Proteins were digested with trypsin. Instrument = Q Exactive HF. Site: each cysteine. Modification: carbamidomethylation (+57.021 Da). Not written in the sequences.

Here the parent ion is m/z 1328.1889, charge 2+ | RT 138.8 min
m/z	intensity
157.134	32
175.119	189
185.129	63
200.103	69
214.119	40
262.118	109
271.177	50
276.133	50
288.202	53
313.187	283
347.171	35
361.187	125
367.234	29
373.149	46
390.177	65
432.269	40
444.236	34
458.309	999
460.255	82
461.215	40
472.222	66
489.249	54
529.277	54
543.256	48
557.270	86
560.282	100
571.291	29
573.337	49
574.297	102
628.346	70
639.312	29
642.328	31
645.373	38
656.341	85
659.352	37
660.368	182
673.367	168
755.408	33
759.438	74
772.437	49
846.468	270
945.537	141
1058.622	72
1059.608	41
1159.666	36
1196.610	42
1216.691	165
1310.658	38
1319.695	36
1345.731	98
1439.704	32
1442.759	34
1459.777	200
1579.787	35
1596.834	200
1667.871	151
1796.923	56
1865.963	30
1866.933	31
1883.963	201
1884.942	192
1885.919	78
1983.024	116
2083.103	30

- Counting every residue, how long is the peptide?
  The peptide has 25 residues.

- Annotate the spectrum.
  157.134 a(2), 175.119 y(1), 185.129 b(2), 200.103 AQ internal, 214.119 NV internal, 262.118 FN internal, 271.177 y(2)-NH3, 276.133 QF internal, 288.202 y(2), 313.187 b(3), 347.171 AQF internal, 361.187 FNV internal, 390.177 QFN internal, 458.309 y(4), 460.255 b(4), 461.215 AQFN internal, 489.249 QFNV internal, 557.270 b(5)-NH3, 573.337 y(5), 574.297 b(5), 645.373 a(6), 656.341 b(6)-NH3, 660.368 y(6), 673.367 b(6), 755.408 b(7)-NH3, 759.438 y(7), 772.437 b(7), 846.468 y(8), 945.537 y(9), 1058.622 y(10), 1159.666 y(11), 1196.610 b(11), 1216.691 y(12), 1310.658 b(12), 1345.731 y(13), 1439.704 b(13), 1442.759 y(14)-NH3, 1459.777 y(14), 1596.834 y(15), 1667.871 y(16), 1796.923 y(17), 1866.933 y(18)-NH3, 1883.963 y(18), 1983.024 y(19)

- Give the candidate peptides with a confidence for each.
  {"IAQFNVVSEAHNEGTIVSVSDGIIR": "99%"}

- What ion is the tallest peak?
  The signal at m/z 458.309 is annotated y(4): the last 4 residues (GIIR), charge 1+.